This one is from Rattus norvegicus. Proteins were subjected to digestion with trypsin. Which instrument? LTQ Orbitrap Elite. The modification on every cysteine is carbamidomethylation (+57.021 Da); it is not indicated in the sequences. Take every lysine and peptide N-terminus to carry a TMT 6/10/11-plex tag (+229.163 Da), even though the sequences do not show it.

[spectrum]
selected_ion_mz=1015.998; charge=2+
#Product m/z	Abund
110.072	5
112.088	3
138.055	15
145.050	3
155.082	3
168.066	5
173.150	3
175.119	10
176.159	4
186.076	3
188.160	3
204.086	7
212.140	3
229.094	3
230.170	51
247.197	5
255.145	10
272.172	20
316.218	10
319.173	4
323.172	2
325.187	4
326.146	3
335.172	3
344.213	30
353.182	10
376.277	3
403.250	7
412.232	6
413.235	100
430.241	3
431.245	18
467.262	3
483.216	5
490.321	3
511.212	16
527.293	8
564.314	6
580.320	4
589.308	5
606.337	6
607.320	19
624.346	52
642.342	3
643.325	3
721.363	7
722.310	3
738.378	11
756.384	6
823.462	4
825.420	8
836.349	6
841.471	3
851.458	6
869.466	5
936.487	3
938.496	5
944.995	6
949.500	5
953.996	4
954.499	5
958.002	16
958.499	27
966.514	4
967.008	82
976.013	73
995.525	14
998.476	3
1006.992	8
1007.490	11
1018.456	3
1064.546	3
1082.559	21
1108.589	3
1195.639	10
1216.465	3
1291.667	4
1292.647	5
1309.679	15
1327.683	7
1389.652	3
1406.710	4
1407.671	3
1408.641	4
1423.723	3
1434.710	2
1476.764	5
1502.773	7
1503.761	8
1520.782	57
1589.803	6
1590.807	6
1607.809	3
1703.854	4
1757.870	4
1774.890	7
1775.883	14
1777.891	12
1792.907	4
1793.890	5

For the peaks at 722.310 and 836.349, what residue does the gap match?
Measured gap 114.039 versus residue mass 114.043: a match to asparagine (N).

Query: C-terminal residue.
Arginine [R].

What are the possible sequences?
NS(+79.97)PNNISGISNPPGTPR [confident, 99%]

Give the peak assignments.
b_2-H3PO4 (413.235), prec-H3PO4^2+ (967.008), y_15 (1520.782), y_6 (624.346), intact tag (230.170), b_1 (344.213), y_11 (1082.559), y_2 (272.172), y_6-NH3 (607.320), b_2 (511.212), y_13 (1309.679), y_10 (995.525), prec-NH3^2+ (1007.490), a_1 (316.218), int(PPGT) (353.182), y_2-NH3 (255.145), y_12 (1195.639), y_1 (175.119), y_8 (825.420), prec-H2O^2+ (1006.992), y_5 (527.293), y_15-H2O (1502.773), y_7-NH3 (721.363), y_16-H3PO4 13C (1590.807), y_4-H2O (412.232), b_6-H3PO4 (851.458), y_6-H2O (606.337), y_16-H3PO4 (1589.803), b_5 (836.349), y_9 (938.496), a_2 (483.216), y_13-H2O (1291.667), b_12-H3PO4 (1406.710), b_4 (722.310), y_4 (430.241), b_7-H2O (1018.456), b_9-H3PO4 (1108.589), R-NH3 immonium (112.088), y_14 (1423.723), y_11-H2O (1064.546), int(PNN) (326.146), int(NN) (229.094), int(PG) (155.082)

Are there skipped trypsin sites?
No missed sites.